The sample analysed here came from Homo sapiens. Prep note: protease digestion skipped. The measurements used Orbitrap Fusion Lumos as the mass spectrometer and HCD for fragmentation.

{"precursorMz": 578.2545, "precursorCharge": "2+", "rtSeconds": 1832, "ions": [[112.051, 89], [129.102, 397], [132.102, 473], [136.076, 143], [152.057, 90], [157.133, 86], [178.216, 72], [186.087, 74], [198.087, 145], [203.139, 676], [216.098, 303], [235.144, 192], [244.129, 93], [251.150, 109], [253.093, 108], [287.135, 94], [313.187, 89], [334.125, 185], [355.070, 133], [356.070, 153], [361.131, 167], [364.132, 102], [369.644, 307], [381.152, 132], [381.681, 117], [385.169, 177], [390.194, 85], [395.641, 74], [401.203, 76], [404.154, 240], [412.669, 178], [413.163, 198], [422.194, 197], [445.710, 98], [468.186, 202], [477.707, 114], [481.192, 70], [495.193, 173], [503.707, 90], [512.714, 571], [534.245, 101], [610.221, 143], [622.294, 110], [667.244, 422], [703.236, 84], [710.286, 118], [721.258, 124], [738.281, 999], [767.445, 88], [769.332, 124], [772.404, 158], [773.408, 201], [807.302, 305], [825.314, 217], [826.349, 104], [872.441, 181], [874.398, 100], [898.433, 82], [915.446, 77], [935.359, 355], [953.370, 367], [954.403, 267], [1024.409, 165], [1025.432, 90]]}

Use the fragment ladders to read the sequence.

Precursor record: m/z 578.2545 | charge 2+ | neutral mass 1154.494 Da.

b-ion ladder, read starting at the N-terminus, from a single proton (1.007):
b2 253.093: +252.086 = a gap, perhaps D + H
b3 381.152: +128.059 = Q
b4 495.193: +114.041 = N
b5 610.221: +115.028 = D
b6 667.244: +57.023 = G
b7 738.281: +71.037 = A
b8 825.314: +87.033 = S
b9 953.370: +128.056 = Q
b10 1024.409: +71.039 = A
From the last b ion up to MH+ less water: 113.08 = L/I

These singly charged ions give only part of the sequence: <gap 252.086>QNDGASQAL. Any L could be I.

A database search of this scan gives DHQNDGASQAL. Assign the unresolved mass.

DH accounts for the 252.086 gap (calc. 252.086).
Its calculated mass is 1154.495 Da, and the precursor gives 1154.494.

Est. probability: 0.99
Peak identities: 132.102 -> y1, 203.139 -> y2, 253.093 -> b2, 381.152 -> b3, 495.193 -> b4, 610.221 -> b5, 667.244 -> b6, 334.125 -> b6²⁺, 738.281 -> b7, 369.644 -> b7²⁺, 825.314 -> b8, 413.163 -> b8²⁺, 953.370 -> b9, 1024.409 -> b10, 313.187 -> y3-H2O, 401.203 -> y4-NH3, 721.258 -> b7-NH3, 361.131 -> b7-NH3²⁺, 807.302 -> b8-H2O, 404.154 -> b8-H2O²⁺, 935.359 -> b9-H2O, 468.186 -> b9-H2O²⁺, 503.707 -> b10-H2O²⁺, 710.286 -> a7, 198.087 -> internal-SQ-H2O, 216.098 -> internal-SQ, 287.135 -> internal-ASQ